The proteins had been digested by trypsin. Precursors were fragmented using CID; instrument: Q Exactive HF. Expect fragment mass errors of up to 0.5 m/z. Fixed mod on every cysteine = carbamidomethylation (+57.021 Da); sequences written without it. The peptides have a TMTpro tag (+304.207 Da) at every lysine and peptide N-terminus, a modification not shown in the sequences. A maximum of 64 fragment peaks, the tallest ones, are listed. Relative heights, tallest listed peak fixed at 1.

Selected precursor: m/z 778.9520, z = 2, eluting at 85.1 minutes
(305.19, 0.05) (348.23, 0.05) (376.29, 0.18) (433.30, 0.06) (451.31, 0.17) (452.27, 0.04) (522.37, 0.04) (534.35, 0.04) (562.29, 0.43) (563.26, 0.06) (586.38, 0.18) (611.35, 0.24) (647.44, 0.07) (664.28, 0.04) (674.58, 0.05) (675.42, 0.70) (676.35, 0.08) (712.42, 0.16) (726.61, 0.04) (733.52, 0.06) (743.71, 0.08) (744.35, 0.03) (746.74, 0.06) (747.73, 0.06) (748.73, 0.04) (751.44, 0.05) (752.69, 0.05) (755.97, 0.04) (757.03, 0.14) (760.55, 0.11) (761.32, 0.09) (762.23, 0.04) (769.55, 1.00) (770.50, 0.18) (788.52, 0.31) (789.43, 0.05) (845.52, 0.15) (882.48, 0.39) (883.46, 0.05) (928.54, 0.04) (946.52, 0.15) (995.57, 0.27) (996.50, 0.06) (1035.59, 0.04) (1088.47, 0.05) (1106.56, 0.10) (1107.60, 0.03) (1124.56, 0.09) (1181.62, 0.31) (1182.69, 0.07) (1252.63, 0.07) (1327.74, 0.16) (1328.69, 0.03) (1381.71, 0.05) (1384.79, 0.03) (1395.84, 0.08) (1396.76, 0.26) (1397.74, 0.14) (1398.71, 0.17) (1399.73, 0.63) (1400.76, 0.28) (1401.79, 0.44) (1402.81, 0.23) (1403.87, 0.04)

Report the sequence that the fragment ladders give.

The precursor m/z of 778.9520 at charge 2+ translates to a neutral mass of 1555.889 Da.

The y-ion series, read from the C-terminus, with a start of 19.018 (water plus a proton):
y1 451.31: +432.29 = K(+304.21)
y2 611.35: +160.04 = C(+57.02)
y3 712.42: +101.07 = T
y4 769.55: +57.13 = G
y5 882.48: +112.93 = L/I
y6 995.57: +113.09 = L/I
y7 1124.56: +128.99 = E
y8 1181.62: +57.06 = G
Going from the last y ion to the whole peptide (MH+): 375.28 = A with the terminal +304.21

b series, N-terminal end first, starting from the mass of a proton (1.007):
b1 376.29: +375.28 = A with the terminal +304.21
b 562.29: +186.00 = a gap that could be W, or A + D, or E + G, or S + V
b 675.42: +113.13 = L/I
b 788.52: +113.10 = L/I
b 845.52: +57.00 = G
b 946.52: +101.00 = T
b 1106.56: +160.04 = C(+57.02)
Remainder from the last b ion to MH+ minus water: 432.33 = K(+304.21)

The match is AGELIGTCK (calculated mass 1555.889 Da). The masses do not tell L from I, so that choice is not read from the ladders.

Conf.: very high
Peak assignments: y4 (769.55) | b4 (675.42) | b3 (562.29) | y5 (882.48) | b5 (788.52) | y8 (1181.62) | y6 (995.57) | y2 (611.35) | b1 (376.29) | y1 (451.31) | y3 (712.42) | b7 (946.52) | b6 (845.52) | b8 (1106.56) | y7 (1124.56) | b4 M+1 (676.35) | a4 (647.44) | y8 M+1 (1182.69) | b3 M+1 (563.26) | y6 M+1 (996.50) | y5 M+1 (883.46) | y4-H2O (751.44) | b5 M+1 (789.43) | b8-H2O (1088.47) | a1 (348.23) | b7-H2O (928.54) | y1 M+1 (452.27) | a3 (534.35)